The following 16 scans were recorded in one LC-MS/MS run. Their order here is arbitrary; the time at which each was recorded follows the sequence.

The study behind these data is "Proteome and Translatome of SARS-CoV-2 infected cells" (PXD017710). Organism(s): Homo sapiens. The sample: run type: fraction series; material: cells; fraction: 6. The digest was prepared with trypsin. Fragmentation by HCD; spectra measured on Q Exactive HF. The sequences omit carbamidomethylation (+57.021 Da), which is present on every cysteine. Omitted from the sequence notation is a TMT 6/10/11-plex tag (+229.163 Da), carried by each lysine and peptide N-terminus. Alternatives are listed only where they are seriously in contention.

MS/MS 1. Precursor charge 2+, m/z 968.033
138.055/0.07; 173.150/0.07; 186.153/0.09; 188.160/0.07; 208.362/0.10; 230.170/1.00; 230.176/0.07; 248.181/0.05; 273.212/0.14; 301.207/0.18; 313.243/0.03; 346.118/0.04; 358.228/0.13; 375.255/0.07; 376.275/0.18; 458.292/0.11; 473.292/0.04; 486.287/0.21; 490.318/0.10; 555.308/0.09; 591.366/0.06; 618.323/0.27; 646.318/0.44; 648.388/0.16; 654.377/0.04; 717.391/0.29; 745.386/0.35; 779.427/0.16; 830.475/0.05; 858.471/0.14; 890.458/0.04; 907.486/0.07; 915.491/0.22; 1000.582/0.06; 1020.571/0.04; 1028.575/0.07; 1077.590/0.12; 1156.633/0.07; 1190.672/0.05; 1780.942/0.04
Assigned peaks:
  376.275 y_1 +K
  490.318 y_2 +N
  591.366 y_3 +T
  648.388 y_4 +G
  779.427 y_5 +M
  907.486 y_6 +Q
  1020.571 y_7 +L
  1077.590 y_8 +G
  1190.672 y_9 +I
  301.207 b_1 +A
  358.228 b_2 +G
  486.287 b_3 +Q
  646.318 b_4 +C
  745.386 b_5 +V
  858.471 b_6 +I
  915.491 b_7 +G
  1028.575 b_8 +L
  1156.633 b_9 +Q
  473.292 y_2-NH3
  890.458 y_6-NH3
  273.212 a_1
  458.292 a_3
  618.323 a_4
  717.391 a_5
  830.475 a_6
  1000.582 a_8
  346.118 internal GQC
  230.170 intact tag
Call: AGQCVIGLQMGTNK
Confidence in the match: firm, 99%
Eluted at 74.1 min

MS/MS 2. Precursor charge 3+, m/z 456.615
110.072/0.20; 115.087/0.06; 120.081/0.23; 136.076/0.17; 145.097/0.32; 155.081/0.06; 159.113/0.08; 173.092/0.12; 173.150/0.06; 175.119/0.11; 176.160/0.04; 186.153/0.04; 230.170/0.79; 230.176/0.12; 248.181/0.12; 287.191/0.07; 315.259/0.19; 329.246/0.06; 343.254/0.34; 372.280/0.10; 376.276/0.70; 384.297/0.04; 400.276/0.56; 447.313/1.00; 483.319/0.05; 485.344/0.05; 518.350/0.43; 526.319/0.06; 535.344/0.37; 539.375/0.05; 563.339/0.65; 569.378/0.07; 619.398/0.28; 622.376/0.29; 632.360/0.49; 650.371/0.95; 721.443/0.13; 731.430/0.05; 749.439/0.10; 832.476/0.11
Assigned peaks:
  376.276 y_1 +K
  447.313 y_2 +A
  518.350 y_3 +A
  619.398 y_4 +T
  343.254 b_1 +L
  400.276 b_2 +G
  563.339 b_3 +Y
  650.371 b_4 +S
  749.439 b_5 +V
  632.360 b_4-H2O
  731.430 b_5-H2O
  832.476 b_6-H2O
  315.259 a_1
  372.280 a_2
  535.344 a_3
  622.376 a_4
  721.443 a_5
  145.097 internal TA-CO
  155.081 internal TA-H2O
  173.092 internal TA
  136.076 Y immonium
  230.170 intact tag
Call: LGYSVTAAK
Confidence in the match: firm, 99%
Eluted at 59.0 min

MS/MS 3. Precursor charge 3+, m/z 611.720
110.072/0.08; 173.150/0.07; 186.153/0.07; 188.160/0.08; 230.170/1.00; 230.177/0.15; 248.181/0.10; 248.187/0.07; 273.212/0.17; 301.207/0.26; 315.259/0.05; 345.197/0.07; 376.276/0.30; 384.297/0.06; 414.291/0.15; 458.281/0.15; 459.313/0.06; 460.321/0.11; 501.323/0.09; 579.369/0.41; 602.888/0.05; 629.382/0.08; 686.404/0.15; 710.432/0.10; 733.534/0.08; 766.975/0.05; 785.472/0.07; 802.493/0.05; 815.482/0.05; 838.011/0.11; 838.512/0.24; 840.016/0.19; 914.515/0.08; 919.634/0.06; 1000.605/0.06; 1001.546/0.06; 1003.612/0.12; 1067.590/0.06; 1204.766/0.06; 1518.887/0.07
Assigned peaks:
  376.276 y_1 +K
  733.534 y_2 +K
  919.634 y_4 +SV
  460.321 y_4²⁺
  1204.766 y_7 +GVE
  602.888 y_7²⁺
  710.432 y_9²⁺ +SQ
  766.975 y_10²⁺ +L
  301.207 b_1 +A
  414.291 b_2 +L
  501.323 b_3 +S
  629.382 b_4 +Q
  686.404 b_5 +G
  785.472 b_6 +V
  914.515 b_7 +E
  1001.546 b_8 +S
  273.212 a_1
  230.170 intact tag
Call: ALSQGVESVKK
Confidence in the match: firm, 99%
Eluted at 49.6 min

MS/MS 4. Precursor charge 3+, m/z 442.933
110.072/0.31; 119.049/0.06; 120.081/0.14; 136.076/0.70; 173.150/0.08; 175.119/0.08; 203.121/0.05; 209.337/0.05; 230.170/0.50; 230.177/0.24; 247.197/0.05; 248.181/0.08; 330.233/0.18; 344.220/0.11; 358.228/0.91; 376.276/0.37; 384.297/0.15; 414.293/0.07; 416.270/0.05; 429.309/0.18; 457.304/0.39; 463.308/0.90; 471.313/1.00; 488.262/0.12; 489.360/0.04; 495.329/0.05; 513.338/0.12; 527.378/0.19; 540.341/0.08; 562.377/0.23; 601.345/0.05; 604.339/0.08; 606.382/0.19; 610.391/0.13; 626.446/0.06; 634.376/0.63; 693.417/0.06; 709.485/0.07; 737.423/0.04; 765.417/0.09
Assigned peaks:
  376.276 y_1 +K
  463.308 y_2 +S
  562.377 y_3 +V
  693.417 y_4 +M
  358.228 b_1 +Q
  471.313 b_2 +L
  634.376 b_3 +Y
  765.417 b_4 +M
  330.233 a_1
  606.382 a_3
  737.423 a_4
  136.076 Y immonium
  230.170 intact tag
Call: QLYMVSK
Confidence in the match: firm, 99%
Eluted at 63.8 min

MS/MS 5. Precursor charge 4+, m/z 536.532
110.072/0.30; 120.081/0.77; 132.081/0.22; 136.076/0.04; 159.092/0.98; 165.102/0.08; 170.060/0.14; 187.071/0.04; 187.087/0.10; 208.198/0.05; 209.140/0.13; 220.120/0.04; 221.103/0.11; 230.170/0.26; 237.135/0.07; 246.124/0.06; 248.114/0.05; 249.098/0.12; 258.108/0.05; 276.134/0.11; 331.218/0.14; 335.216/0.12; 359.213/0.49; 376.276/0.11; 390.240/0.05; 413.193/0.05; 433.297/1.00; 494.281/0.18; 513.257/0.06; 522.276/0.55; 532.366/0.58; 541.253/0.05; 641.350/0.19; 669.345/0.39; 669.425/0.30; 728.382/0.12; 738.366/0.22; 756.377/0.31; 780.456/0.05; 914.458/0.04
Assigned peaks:
  376.276 y_1 +K
  433.297 y_2 +G
  532.366 y_3 +V
  669.425 y_4 +H
  335.216 y_4²⁺
  359.213 b_1 +E
  522.276 b_2 +Y
  669.345 b_3 +F
  756.377 b_4 +S
  780.456 y_5-NH3
  738.366 b_4-H2O
  331.218 a_1
  494.281 a_2
  641.350 a_3
  728.382 a_4
  187.071 internal EG
  209.140 internal HV-CO
  237.135 internal HV
  258.108 internal EGA
  276.134 internal FQ
  413.193 internal FQH
  110.072 H immonium
  120.081 F immonium
  136.076 Y immonium
  159.092 W immonium
  230.170 intact tag
Call: EYFSWEGAFQHVGK
Confidence in the match: firm, 99%
Eluted at 101.4 min

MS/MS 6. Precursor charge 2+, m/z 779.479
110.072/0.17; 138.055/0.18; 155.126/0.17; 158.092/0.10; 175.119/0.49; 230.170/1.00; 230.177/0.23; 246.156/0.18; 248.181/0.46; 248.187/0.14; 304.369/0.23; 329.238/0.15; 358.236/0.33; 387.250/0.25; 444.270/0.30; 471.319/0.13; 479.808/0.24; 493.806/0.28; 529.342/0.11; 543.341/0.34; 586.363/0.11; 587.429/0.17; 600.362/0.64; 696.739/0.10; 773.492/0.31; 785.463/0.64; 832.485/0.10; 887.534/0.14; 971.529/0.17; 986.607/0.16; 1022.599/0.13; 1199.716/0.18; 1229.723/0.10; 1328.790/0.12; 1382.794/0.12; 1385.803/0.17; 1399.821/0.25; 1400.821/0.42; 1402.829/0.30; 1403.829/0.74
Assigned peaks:
  175.119 y_1 +R
  246.156 y_2 +A
  785.463 y_7
  971.529 y_9 +AD
  587.429 b_1 +K
  773.492 b_3 +AD
  887.534 b_4 +N
  986.607 b_5 +V
  493.806 b_5²⁺
  543.341 b_6²⁺ +V
  1199.716 b_7 +N
  600.362 b_7²⁺
  158.092 y_1-NH3
  230.170 intact tag
Call: KADNVVNIAR
Confidence in the match: firm, 99%
Eluted at 36.7 min

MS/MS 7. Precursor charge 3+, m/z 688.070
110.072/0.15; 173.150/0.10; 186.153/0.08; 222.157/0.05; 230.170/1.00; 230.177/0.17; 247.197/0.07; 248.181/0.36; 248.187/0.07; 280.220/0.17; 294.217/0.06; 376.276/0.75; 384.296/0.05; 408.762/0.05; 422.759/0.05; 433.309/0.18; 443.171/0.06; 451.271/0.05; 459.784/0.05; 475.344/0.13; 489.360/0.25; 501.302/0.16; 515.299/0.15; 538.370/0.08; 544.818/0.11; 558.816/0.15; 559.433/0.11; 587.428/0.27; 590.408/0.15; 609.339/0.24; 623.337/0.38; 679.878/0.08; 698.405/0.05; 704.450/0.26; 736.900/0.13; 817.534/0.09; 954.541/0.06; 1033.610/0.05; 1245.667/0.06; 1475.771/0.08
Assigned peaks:
  376.276 y_1 +K
  489.360 y_2 +L
  590.408 y_3 +T
  704.450 y_4 +N
  817.534 y_5 +I
  1033.610 y_7 +SE
  1475.771 y_11
  587.428 b_1 +K
  294.217 b_1²⁺
  422.759 b_3²⁺ +PC
  451.271 b_4²⁺ +G
  515.299 b_5²⁺ +Q
  558.816 b_6²⁺ +S
  1245.667 b_7 +E
  623.337 b_7²⁺
  679.878 b_8²⁺ +I
  736.900 b_9²⁺ +N
  559.433 a_1
  443.171 internal PCGQ
  230.170 intact tag
Call: KPCGQSEINTLK
Confidence in the match: firm, 99%
Eluted at 46.1 min

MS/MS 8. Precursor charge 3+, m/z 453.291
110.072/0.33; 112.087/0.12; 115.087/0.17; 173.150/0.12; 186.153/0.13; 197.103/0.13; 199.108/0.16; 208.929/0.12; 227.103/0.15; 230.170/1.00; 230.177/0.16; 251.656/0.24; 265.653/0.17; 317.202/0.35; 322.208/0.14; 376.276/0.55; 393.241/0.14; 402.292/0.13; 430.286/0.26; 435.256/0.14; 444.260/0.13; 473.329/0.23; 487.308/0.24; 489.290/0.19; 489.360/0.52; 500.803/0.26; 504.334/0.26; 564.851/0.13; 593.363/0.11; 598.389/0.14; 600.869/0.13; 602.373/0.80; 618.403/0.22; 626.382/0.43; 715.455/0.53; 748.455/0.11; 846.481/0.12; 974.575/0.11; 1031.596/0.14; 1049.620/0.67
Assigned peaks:
  376.276 y_1 +K
  489.360 y_2 +L
  618.403 y_3 +E
  715.455 y_4 +P
  317.202 b_1 +S
  430.286 b_2 +I
  487.308 b_3 +G
  322.208 b_4²⁺ +R
  435.256 b_6²⁺ +PE
  626.382 b_4-NH3
  402.292 a_2
  112.087 R-NH3 immonium
  230.170 intact tag
Call: SIGRPELK
Confidence in the match: firm, 99%
Eluted at 36.2 min

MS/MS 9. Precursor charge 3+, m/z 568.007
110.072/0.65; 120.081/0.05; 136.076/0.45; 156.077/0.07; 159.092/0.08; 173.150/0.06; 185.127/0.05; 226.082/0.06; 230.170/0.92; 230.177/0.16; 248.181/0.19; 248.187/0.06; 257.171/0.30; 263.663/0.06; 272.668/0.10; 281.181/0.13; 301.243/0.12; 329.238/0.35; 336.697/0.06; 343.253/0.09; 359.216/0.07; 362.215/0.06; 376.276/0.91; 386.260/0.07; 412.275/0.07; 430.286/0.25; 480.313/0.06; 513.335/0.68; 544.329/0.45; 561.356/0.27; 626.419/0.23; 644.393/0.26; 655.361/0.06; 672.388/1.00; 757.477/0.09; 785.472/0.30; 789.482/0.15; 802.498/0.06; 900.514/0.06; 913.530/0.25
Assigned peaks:
  376.276 y_1 +K
  513.335 y_2 +H
  257.171 y_2²⁺
  626.419 y_3 +L
  789.482 y_4 +Y
  329.238 b_1 +V
  430.286 b_2 +T
  544.329 b_3 +N
  672.388 b_4 +Q
  785.472 b_5 +L
  913.530 b_6 +Q
  900.514 y_5-NH3
  412.275 b_2-H2O
  655.361 b_4-NH3
  301.243 a_1
  644.393 a_4
  757.477 a_5
  110.072 H immonium
  136.076 Y immonium
  230.170 intact tag
Call: VTNQLQYLHK
Confidence in the match: firm, 99%
Eluted at 62.0 min

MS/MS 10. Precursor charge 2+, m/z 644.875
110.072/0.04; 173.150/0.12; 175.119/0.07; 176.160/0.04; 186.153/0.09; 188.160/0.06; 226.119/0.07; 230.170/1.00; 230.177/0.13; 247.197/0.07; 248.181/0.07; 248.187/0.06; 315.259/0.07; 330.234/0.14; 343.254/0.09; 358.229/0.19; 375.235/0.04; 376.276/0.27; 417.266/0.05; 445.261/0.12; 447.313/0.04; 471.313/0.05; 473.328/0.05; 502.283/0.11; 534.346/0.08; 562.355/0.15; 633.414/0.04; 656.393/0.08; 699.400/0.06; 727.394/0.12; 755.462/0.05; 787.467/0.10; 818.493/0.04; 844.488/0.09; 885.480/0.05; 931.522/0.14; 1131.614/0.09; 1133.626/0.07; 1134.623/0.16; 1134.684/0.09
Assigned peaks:
  376.276 y_1 +K
  562.355 y_2 +W
  787.467 y_4 +PQ
  844.488 y_5 +G
  931.522 y_6 +S
  358.229 b_1 +Q
  445.261 b_2 +S
  502.283 b_3 +G
  727.394 b_5 +PQ
  330.234 a_1
  417.266 a_2
  699.400 a_5
  230.170 intact tag
Call: QSGPQWK
Confidence in the match: firm, 99%
Eluted at 33.4 min

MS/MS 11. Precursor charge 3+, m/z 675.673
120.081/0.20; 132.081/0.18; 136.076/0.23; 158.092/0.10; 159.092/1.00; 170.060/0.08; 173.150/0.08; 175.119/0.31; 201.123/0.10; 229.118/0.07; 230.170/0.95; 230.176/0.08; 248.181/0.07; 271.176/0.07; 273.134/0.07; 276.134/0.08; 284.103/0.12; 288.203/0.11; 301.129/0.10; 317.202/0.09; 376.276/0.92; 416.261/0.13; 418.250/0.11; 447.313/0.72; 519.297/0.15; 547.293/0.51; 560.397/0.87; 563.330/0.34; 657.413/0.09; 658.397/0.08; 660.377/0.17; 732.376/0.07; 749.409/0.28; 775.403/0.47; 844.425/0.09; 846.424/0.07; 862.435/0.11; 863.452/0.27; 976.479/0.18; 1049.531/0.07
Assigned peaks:
  175.119 y_1 +R
  288.203 y_2 +L
  416.261 y_3 +Q
  563.330 y_4 +F
  749.409 y_5 +W
  863.452 y_6 +N
  1049.531 y_7 +W
  317.202 b_1 +S
  418.250 b_2 +T
  547.293 b_3 +E
  660.377 b_4 +L
  775.403 b_5 +D
  862.435 b_6 +S
  976.479 b_7 +N
  158.092 y_1-NH3
  271.176 y_2-NH3
  732.376 y_5-NH3
  846.424 y_6-NH3
  844.425 b_6-H2O
  519.297 a_3
  201.123 internal LD-CO
  229.118 internal LD
  273.134 internal NW-CO
  276.134 internal FQ
  301.129 internal NW
  120.081 F immonium
  159.092 W immonium
  230.170 intact tag
Call: STELDSNWNWFQLR
Confidence in the match: firm, 99%
Eluted at 123.9 min

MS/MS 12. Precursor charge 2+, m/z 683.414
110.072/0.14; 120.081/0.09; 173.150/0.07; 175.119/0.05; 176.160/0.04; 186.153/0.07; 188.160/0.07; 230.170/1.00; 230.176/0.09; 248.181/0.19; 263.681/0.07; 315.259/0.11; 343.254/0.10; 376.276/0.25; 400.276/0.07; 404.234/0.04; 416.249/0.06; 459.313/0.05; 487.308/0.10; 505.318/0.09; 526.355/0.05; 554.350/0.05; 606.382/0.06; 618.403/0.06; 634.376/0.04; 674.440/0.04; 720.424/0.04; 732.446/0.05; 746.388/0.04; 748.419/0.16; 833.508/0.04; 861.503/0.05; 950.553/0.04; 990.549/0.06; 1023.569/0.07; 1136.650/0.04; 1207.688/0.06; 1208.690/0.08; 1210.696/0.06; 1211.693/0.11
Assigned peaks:
  376.276 y_1 +K
  505.318 y_2 +E
  618.403 y_3 +L
  732.446 y_4 +N
  1023.569 y_7 +GSF
  343.254 b_1 +L
  400.276 b_2 +G
  487.308 b_3 +S
  634.376 b_4 +F
  748.419 b_5 +N
  861.503 b_6 +L
  990.549 b_7 +E
  315.259 a_1
  459.313 a_3
  606.382 a_4
  720.424 a_5
  833.508 a_6
  120.081 F immonium
  230.170 intact tag
Call: LGSFNLEK
Confidence in the match: firm, 99%
Eluted at 84.0 min

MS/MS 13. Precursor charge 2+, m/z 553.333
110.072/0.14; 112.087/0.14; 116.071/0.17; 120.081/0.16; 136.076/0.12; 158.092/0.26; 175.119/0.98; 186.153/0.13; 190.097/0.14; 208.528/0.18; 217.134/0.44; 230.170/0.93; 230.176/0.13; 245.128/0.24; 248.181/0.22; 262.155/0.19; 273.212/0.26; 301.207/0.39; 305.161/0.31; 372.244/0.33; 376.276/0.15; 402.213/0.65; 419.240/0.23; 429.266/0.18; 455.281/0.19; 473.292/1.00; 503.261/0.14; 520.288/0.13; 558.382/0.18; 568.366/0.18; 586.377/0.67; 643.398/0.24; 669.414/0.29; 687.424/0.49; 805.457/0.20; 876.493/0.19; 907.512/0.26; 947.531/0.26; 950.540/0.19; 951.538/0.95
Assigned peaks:
  175.119 y_1 +R
  419.240 y_3 +PF
  520.288 y_4 +T
  805.457 y_7 +ATI
  301.207 b_1 +A
  372.244 b_2 +A
  473.292 b_3 +T
  586.377 b_4 +I
  687.424 b_5 +T
  158.092 y_1-NH3
  305.161 y_2-NH3
  402.213 y_3-NH3
  503.261 y_4-NH3
  455.281 b_3-H2O
  568.366 b_4-H2O
  669.414 b_5-H2O
  273.212 a_1
  558.382 a_4
  217.134 internal PF-CO
  245.128 internal PF
  112.087 R-NH3 immonium
  120.081 F immonium
  230.170 intact tag
Call: AATITPFR
Confidence in the match: firm, 99%
Eluted at 52.5 min

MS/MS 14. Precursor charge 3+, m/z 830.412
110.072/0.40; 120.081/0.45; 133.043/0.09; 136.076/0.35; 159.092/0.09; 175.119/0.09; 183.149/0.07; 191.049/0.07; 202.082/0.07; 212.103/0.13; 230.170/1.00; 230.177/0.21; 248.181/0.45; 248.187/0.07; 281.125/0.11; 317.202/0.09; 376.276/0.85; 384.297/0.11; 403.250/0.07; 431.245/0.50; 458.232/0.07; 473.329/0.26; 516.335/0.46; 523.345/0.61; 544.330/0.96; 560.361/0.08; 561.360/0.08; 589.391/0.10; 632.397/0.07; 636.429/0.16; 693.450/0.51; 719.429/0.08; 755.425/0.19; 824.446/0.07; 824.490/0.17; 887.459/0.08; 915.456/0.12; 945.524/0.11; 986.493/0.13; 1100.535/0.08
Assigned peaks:
  376.276 y_1 +K
  523.345 y_2 +F
  636.429 y_3 +L
  693.450 y_4 +G
  824.490 y_5 +M
  317.202 b_1 +S
  431.245 b_2 +N
  544.330 b_3 +L
  755.425 b_5 +PN
  915.456 b_6 +C
  986.493 b_7 +A
  1100.535 b_8 +N
  403.250 a_2
  516.335 a_3
  887.459 a_6
  202.082 internal NS
  212.103 internal PN
  120.081 F immonium
  133.043 C(cam) immonium
  230.170 intact tag
Call: SNLPNCANSDTDFMGLFK
Confidence in the match: firm, 99%
Eluted at 120.3 min

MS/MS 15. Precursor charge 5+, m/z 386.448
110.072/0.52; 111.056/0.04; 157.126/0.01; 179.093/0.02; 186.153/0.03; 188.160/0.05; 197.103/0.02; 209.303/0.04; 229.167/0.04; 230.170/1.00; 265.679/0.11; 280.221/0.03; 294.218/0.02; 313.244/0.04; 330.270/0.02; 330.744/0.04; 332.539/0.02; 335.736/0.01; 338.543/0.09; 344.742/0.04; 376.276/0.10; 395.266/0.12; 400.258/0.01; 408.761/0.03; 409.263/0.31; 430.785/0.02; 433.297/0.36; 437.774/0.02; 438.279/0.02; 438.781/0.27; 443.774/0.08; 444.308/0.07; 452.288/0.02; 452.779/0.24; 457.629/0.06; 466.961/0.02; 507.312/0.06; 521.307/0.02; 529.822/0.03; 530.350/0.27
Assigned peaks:
  376.276 y_1 +K
  433.297 y_2 +G
  530.350 y_3 +P
  265.679 y_3²⁺
  444.308 y_4²⁺ +K
  294.218 b_1²⁺ +K
  344.742 b_2²⁺ +T
  409.263 b_3²⁺ +E
  452.779 b_4²⁺ +S
  521.307 b_5²⁺ +H
  466.961 b_6³⁺ +K
  335.736 b_2-H2O²⁺
  400.258 b_3-H2O²⁺
  443.774 b_4-H2O²⁺
  110.072 H immonium
  230.170 intact tag
Call: KTESHKPGK
Confidence in the match: firm, 99%
Eluted at 11.7 min

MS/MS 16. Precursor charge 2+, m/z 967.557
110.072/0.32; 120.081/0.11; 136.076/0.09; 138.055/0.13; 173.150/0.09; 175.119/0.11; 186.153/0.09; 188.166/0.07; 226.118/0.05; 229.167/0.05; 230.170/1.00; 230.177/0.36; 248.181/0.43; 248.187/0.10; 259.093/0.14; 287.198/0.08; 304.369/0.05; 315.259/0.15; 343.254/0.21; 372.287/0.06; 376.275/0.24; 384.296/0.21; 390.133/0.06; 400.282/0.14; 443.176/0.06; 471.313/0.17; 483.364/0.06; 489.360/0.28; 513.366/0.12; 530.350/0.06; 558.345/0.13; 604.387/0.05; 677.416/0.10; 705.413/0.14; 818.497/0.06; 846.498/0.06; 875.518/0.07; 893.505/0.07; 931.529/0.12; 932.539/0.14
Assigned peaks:
  376.275 y_1 +K
  489.360 y_2 +L
  604.387 y_3 +D
  931.529 y_6 +PTE
  343.254 b_1 +I
  471.313 b_2 +Q
  558.345 b_3 +S
  705.413 b_4 +F
  818.497 b_5 +L
  875.518 b_6 +G
  932.539 b_7 +G
  315.259 a_1
  530.350 a_3
  677.416 a_4
  226.118 internal GAP
  443.176 internal PTED
  120.081 F immonium
  230.170 intact tag
Call: IQSFLGGAPTEDLK
Confidence in the match: firm, 99%
Eluted at 109.1 min